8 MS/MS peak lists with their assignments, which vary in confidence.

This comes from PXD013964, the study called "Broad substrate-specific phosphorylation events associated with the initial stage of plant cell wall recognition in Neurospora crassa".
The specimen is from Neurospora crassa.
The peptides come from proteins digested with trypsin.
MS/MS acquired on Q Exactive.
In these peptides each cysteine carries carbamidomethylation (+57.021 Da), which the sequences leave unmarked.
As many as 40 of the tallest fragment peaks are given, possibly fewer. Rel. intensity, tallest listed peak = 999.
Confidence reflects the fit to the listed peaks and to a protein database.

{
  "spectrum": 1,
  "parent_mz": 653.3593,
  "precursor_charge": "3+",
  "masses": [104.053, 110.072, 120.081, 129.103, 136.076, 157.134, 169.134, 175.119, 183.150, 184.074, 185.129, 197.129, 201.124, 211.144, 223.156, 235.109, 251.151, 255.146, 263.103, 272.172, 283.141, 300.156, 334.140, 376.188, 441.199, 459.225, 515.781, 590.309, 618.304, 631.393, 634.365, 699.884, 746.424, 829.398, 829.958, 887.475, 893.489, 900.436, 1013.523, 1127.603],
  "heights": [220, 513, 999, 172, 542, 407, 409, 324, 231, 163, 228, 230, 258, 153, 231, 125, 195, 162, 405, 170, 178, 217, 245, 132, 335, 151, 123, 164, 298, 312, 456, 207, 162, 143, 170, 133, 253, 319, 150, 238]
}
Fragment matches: 104.053 imm. M, 120.081 imm. F, 157.134 a2, 175.119 y1, 185.129 b2, 300.156 b3, 334.140 internal ADF, 376.188 internal DFL, 634.365 y10^2, 699.884 y11^2, 829.958 y13^2, 887.475 y14^2
Peptide call: IADFLMPMLELIPE(me)RR
ID confidence: unlikely, 15%
Competing matches: IADFLMPMLE(me)LIPERR (unlikely, 15%); IADFLMPMLELIPER(me)R (unlikely, 10%)
The site of the modification is ambiguous.
Precursor neutral mass: 1957.056 Da

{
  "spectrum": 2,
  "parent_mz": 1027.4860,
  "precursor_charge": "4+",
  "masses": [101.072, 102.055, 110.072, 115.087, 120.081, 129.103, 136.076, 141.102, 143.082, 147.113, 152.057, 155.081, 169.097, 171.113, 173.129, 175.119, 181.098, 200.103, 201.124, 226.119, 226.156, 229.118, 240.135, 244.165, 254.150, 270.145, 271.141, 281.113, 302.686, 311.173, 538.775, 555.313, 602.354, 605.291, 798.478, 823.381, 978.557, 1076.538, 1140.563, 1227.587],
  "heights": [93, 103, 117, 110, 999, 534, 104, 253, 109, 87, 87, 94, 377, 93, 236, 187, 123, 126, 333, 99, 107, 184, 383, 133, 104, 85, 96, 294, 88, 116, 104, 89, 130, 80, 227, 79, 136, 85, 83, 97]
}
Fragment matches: 102.055 imm. E, 115.087 internal AA-CO, 120.081 b3-H2O^2, 129.103 y1-H2O, 143.082 internal AA, 147.113 y1, 169.097 b2-NH3, 171.113 internal GL, 173.129 internal LS-CO, 201.124 internal LS, 226.156 y2-H2O, 229.118 b5-H2O^2, 240.135 b3-NH3, 244.165 y2, 311.173 internal PAAA, 538.775 y9^2, 555.313 internal PVTEK, 602.354 y5, 605.291 b13-H2O^2, 798.478 y7, 823.381 b9, 978.557 y9-H3PO4, 1076.538 y9, 1140.563 b12, 1227.587 b13
Peptide call: KGASMFGSGFGLSLSEPAAAETKDEAMESAAPT(ph)PVTEKPK at M+2
ID confidence: possible, 60%
Competing matches: none close
Precursor neutral mass: 4105.915 Da (M+2 peak)

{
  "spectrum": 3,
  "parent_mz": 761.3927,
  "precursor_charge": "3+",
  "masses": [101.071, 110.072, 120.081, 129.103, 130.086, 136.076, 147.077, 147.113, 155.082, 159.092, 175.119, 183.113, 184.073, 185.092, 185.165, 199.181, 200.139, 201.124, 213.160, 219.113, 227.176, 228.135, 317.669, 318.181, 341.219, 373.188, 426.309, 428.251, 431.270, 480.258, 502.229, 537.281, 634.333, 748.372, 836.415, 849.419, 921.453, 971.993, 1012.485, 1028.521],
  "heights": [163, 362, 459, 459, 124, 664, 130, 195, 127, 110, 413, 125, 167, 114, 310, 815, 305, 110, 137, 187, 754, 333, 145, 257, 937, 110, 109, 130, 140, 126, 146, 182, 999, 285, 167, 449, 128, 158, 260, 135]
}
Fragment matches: 101.071 imm. Q, 120.081 imm. F, 136.076 imm. Y, 155.082 internal PG, 175.119 y1, 183.113 internal LS-H2O, 185.092 internal PS, 199.181 a2, 200.139 internal LN-CO, 201.124 internal LS, 219.113 internal FA, 227.176 b2, 228.135 internal LN, 317.669 y6^2, 341.219 b3, 373.188 internal PGFA, 480.258 y4, 537.281 y5, 634.333 y6, 748.372 y7, 849.419 y8, 1012.485 y9
Peptide call: LLNIPSTGLSSGQYTNPGFASR at M+2
ID confidence: probable, 85%
Competing matches: none close
Precursor neutral mass: 2281.156 Da (M+2 peak)

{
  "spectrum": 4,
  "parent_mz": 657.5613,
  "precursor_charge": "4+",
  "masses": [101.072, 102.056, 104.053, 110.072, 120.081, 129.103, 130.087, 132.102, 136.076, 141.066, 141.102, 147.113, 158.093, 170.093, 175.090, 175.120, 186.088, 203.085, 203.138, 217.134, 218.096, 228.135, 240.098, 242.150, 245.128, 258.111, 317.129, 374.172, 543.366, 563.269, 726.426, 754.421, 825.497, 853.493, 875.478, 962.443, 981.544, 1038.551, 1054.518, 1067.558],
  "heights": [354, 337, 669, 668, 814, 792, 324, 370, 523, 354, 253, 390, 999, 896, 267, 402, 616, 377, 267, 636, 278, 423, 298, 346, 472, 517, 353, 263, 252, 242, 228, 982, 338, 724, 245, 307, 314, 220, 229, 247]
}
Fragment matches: 101.072 imm. Q, 102.056 imm. E, 104.053 imm. M, 110.072 imm. H, 120.081 imm. F, 129.103 y1-H2O, 130.087 y1-NH3, 136.076 imm. Y, 147.113 y1, 158.093 a2, 186.088 b2, 317.129 b3, 374.172 internal PFE, 563.269 y5, 875.478 y8, 1038.551 y9
Peptide call: NAMAAPFEQAYQEHYALKEEASK at M+1
ID confidence: probable, 85%
Competing matches: none close
Precursor neutral mass: 2626.216 Da (M+1 peak)

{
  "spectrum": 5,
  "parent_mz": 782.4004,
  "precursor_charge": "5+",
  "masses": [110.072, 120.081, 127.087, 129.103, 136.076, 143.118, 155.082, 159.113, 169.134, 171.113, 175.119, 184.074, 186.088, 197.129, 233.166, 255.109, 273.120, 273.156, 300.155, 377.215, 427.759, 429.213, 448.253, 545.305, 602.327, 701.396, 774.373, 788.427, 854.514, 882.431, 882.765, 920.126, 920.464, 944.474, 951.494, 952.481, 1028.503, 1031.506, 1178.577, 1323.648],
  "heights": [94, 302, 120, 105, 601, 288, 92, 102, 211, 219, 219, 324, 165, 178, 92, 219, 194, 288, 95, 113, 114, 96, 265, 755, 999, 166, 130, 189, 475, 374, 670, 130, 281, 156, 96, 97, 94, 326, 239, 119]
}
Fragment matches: 110.072 imm. H, 120.081 imm. F, 127.087 internal GP-CO, 136.076 imm. Y, 143.118 a2, 155.082 internal GP, 169.134 internal PV-CO, 171.113 b2, 175.119 y1, 197.129 internal PV, 273.156 y5^2, 300.155 b3, 377.215 y3, 448.253 y4, 545.305 y5, 602.327 y6, 701.396 y7, 788.427 y8, 882.431 b23^3, 882.765 b23^3 isotope, 920.126 b24^3, 920.464 b24^3 isotope, 951.494 y9, 952.481 b25^3
Peptide call: AVEAFTHLVQEVTGDDRWPHLQDIPVYSVGPATTR at M+3
ID confidence: likely, 75%
Competing matches: AVEAFTHLVQ(deam)EVTGDDRWPHLQDIPVYSVGPATTR at M+2 (unlikely, 10%); AVEAFTHLVQEVTGDDRWPHLQ(deam)DIPVYSVGPATTR at M+2 (unlikely, 5%)
Deamidation and a 13C precursor both add about 1 Da.
Precursor neutral mass: 3906.966 Da (M+3 peak)

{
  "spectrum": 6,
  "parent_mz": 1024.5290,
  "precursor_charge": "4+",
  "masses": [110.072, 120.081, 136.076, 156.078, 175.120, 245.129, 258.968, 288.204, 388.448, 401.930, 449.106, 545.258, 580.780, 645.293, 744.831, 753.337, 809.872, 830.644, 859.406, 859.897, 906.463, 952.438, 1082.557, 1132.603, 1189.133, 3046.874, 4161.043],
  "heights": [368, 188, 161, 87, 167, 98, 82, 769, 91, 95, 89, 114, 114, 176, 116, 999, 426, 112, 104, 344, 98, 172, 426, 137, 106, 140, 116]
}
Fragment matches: 110.072 imm. H, 120.081 imm. F, 136.076 imm. Y, 175.120 y1, 288.204 y2, 545.258 b9^2, 580.780 b10^2, 645.293 b11^2, 744.831 b13-NH3^2, 753.337 b13^2, 809.872 b14^2, 859.406 b15^2, 952.438 b8, 1082.557 y21^2
Peptide call: RYFADLDAHAETDIVIVGAGSCGLSAAYVLSTLRPDLR at M+2
ID confidence: probable, 90%
Competing matches: none close
Precursor neutral mass: 4094.087 Da (M+2 peak)

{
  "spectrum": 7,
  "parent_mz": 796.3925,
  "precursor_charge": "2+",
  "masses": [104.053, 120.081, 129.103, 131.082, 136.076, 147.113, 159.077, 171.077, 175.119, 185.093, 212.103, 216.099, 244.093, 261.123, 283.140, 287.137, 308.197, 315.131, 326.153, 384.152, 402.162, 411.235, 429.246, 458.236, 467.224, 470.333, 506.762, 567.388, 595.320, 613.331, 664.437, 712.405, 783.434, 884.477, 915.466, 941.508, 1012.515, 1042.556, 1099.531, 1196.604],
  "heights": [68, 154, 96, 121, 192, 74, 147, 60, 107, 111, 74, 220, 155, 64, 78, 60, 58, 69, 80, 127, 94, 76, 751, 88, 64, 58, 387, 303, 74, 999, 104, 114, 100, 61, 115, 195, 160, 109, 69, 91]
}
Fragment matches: 120.081 imm. F, 129.103 y1-H2O, 131.082 a2, 147.113 y1, 159.077 b2, 185.093 internal PS, 212.103 internal PGG, 216.099 b3, 244.093 internal GAD, 283.140 internal PGGA, 287.137 b4, 315.131 internal AGAD, 384.152 b5-H2O, 402.162 b5, 429.246 y5, 467.224 internal PSPGGA, 595.320 y13^2, 613.331 y7, 712.405 y8, 783.434 y9, 884.477 y10, 941.508 y11, 1042.556 y12
Peptide call: SAGADFTGTAVPSPGGAK at M+1
ID confidence: confident, 99%
Competing matches: none close
Precursor neutral mass: 1590.770 Da (M+1 peak)

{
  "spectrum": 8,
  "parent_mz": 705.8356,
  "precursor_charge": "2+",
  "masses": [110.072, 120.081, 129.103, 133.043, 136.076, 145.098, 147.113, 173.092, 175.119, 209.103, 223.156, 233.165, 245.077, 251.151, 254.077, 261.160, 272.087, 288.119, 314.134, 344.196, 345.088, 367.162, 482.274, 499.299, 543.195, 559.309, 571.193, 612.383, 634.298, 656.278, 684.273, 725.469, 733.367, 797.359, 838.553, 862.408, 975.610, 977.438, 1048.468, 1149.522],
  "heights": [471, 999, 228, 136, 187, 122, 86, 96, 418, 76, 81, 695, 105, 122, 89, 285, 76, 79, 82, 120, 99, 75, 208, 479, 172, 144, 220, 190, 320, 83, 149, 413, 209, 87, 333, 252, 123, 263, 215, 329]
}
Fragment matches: 120.081 imm. F, 145.098 internal TA-CO, 173.092 internal TA, 175.119 y1, 233.165 a2, 245.077 internal DE, 261.160 b2, 288.119 internal TAD, 344.196 b3-H2O, 634.298 y5, 733.367 y6, 862.408 y7, 977.438 y8, 1048.468 y9, 1149.522 y10
Peptide call: FLTADEVAQMER at M+1
ID confidence: confident, 99%
Competing matches: none close
Precursor neutral mass: 1409.657 Da (M+1 peak)